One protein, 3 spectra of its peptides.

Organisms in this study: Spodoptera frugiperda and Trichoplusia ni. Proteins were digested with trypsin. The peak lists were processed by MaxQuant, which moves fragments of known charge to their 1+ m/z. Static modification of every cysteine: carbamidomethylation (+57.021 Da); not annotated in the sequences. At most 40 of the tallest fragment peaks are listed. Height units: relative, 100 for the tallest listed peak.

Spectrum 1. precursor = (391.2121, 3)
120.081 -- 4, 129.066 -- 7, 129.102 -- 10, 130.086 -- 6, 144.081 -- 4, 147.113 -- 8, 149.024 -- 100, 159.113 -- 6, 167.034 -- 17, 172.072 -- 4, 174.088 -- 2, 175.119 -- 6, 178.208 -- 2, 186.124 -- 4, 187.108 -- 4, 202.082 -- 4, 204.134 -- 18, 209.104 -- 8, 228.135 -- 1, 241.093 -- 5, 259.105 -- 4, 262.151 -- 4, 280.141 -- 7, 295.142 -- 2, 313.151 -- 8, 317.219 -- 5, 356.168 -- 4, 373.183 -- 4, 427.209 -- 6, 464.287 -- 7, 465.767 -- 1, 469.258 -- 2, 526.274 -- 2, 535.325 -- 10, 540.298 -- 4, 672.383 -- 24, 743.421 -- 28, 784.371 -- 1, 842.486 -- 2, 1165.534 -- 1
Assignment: AGNSVAHAFLGK - 99%
Annotation: 120.08 (Imm-F); 129.07 (b(2)); 129.10 (y(1)-H2O); 130.09 (y(1)-NH3); 147.11 (y(1)); 159.11 (y(3)^2+); 186.12 (y(2)-H2O); 187.11 (y(2)-NH3); 204.13 (y(2)); 241.09 (int. GNS-H2O); 259.11 (int. GNS); 280.14 (int. AHA); 317.22 (y(3)); 427.21 (int. AHAF); 464.29 (y(4)); 469.26 (int. HAFL); 535.33 (y(5)); 672.38 (y(6)); 743.42 (y(7)); 842.49 (y(8))

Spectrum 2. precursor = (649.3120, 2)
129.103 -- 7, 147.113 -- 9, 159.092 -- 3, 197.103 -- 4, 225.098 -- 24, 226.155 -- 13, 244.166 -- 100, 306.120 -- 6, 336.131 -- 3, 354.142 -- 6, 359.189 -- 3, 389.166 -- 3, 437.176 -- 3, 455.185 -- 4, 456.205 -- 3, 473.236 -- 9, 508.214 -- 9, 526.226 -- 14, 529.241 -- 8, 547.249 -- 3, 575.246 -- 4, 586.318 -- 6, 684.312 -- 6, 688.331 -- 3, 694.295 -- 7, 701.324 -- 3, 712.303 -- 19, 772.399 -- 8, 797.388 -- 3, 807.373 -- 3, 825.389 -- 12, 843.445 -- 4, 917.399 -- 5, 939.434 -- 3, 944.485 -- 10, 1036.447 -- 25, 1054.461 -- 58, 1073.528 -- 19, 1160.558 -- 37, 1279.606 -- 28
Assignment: HSETAWINDPK - 99%
Annotation: 129.10 (y(1)-H2O); 147.11 (y(1)); 159.09 (Imm-W); 197.10 (a(2)); 225.10 (b(2)); 226.16 (y(2)-H2O); 244.17 (y(2)); 336.13 (b(3)-H2O); 354.14 (b(3)); 359.19 (y(3)); 389.17 (int. SETA); 437.18 (b(4)-H2O); 455.19 (b(4)); 456.21 (y(4)-NH3); 473.24 (y(4)); 508.21 (b(5)-H2O); 526.23 (b(5)); 529.24 (int. WIND); 586.32 (y(5)); 684.31 (a(6)); 694.30 (b(6)-H2O); 712.30 (b(6)); 772.40 (y(6)); 807.37 (b(7)-H2O); 825.39 (b(7)); 939.43 (b(8)); 944.49 (y(8)); 1036.45 (b(9)-H2O); 1054.46 (b(9)); 1073.53 (y(9)); 1160.56 (y(10))

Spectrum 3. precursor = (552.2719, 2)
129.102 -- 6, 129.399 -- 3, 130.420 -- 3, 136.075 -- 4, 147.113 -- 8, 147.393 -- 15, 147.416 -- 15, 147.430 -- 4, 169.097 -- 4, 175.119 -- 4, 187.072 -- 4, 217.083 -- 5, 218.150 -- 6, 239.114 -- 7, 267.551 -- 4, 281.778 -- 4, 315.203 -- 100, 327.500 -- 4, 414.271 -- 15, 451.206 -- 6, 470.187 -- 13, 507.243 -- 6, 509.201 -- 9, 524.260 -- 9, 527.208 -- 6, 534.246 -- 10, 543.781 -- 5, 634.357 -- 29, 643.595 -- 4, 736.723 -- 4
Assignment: (pyro)-QAADTGYVPAK - 99%
Annotation: 129.10 (y(1)-H2O); 136.08 (Imm-Y); 147.11 (y(1)); 169.10 (int. PA); 187.07 (int. AD); 217.08 (int. DT); 218.15 (y(2)); 315.20 (y(3)); 414.27 (y(4)); 470.19 (b(5)); 509.20 (b(6)-H2O); 527.21 (b(6)); 634.36 (y(6))

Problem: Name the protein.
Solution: Protein sel-1 homolog 1 isoform X1 (LOC113504919, A0A7E5WR41, Trichoplusia ni).

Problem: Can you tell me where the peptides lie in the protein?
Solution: HSETAWINDPK (109-119), QAADTGYVPAK (187-197), AGNSVAHAFLGK (380-391).

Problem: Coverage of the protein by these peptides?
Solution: Coverage 5% (34/745 residues).